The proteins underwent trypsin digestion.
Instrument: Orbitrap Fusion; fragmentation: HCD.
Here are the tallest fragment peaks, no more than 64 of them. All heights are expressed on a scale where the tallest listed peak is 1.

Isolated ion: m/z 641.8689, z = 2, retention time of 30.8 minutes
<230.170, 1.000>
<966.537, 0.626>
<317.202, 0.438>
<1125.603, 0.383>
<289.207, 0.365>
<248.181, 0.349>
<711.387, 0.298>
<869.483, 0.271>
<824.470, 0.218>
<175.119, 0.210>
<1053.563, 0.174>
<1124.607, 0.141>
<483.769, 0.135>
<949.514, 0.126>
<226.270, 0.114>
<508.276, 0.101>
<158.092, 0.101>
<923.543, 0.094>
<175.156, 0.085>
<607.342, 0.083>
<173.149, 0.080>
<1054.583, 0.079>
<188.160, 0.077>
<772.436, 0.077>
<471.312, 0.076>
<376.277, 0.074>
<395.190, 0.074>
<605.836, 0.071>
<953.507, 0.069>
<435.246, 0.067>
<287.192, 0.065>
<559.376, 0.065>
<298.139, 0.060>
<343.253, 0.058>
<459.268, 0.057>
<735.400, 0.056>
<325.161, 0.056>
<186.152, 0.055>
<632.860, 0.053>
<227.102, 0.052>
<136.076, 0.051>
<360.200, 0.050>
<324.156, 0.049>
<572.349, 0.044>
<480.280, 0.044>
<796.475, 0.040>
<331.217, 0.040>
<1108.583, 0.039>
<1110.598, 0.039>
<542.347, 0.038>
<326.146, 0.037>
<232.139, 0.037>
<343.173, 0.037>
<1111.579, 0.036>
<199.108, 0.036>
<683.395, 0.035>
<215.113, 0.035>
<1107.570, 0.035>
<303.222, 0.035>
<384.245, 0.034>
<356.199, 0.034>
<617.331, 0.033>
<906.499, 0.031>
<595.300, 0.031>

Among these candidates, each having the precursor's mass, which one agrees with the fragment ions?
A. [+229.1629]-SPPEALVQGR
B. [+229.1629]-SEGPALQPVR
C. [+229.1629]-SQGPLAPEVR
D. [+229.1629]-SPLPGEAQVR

A, which is [+229.1629]-SPPEALVQGR. b and y ions matched to peaks: 14 for A, 4 for B, 4 for C and 6 for D.

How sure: confident, 99%
Fragment assignments:
m/z 158.092: y(1)-NH3
m/z 175.119: y(1)
m/z 199.108: internal-PE-CO
m/z 215.113: y(2)-NH3
m/z 227.102: internal-PE
m/z 230.170: intact tag
m/z 232.139: y(2)
m/z 289.207: a(1)
m/z 298.139: internal-PEA
m/z 317.202: b(1)
m/z 324.156: internal-PPE
m/z 343.173: y(3)-NH3
m/z 360.200: y(3)
m/z 395.190: internal-PPEA
m/z 435.246: y(8)++
m/z 459.268: y(4)
m/z 483.769: y(9)++
m/z 508.276: internal-PPEAL
m/z 572.349: y(5)
m/z 607.342: internal-PPEALV
m/z 632.860: precursor-H2O++
m/z 683.395: a(5)
m/z 711.387: b(5)
m/z 772.436: y(7)
m/z 796.475: a(6)
m/z 824.470: b(6)
m/z 869.483: y(8)
m/z 923.543: b(7)
m/z 949.514: y(9)-NH3
m/z 966.537: y(9)